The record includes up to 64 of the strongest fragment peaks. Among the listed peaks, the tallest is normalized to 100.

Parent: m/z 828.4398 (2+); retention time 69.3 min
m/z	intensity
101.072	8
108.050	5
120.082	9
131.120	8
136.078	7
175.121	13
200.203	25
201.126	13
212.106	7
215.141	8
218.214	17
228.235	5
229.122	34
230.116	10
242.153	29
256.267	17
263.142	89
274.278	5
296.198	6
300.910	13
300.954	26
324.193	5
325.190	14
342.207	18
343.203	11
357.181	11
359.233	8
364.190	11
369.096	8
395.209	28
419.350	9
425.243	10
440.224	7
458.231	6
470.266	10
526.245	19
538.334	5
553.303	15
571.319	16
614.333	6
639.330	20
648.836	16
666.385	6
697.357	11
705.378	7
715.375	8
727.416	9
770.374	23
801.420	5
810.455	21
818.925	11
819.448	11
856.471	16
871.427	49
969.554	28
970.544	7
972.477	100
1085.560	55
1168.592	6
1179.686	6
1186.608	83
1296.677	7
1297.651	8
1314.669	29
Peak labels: y8 (972.48); y10 (1186.61); y9 (1085.56); y7 (871.43); b2 (229.12); int(IQ) (242.15); y11 (1314.67); y3 (395.21); y6 (770.37); y5 (639.33); y4 (526.25); b3 (342.21); y11-H2O++ (648.84); b5 (571.32); b5-H2O (553.30); int(IQT-H2O) (325.19); a2 (201.13); y1 (175.12); int(DIQ) (357.18); int(IQT) (343.20); b4 (470.27); int(QT) (230.12); imm Q (101.07); y11-NH3 (1297.65); int(TL) (215.14); imm Y (136.08); y12-H2O++ (705.38); int(QT-H2O) (212.11); y10-H2O (1168.59); b6-H2O (666.39); int(DIQT) (458.23); b3-H2O (324.19)
Peptide call: LDIQTLTTMLMGYR
Confidence: probable
Lower-ranked matches: IDIQTLTTMLMGYR, unlikely
The sequence fits with Ile and with Leu.
Modifications: none
Explained intensity: 62%
Bond coverage: 11 of 13
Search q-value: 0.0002
Precursor neutral mass: 1654.865 Da

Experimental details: The sample: material: bacterial cells; medium: meat simulation medium; time: exponential growth phase. Enzymatic digestion was performed using trypsin. Tandem mass spectra were obtained on Q Exactive HF-X by means of HCD fragmentation.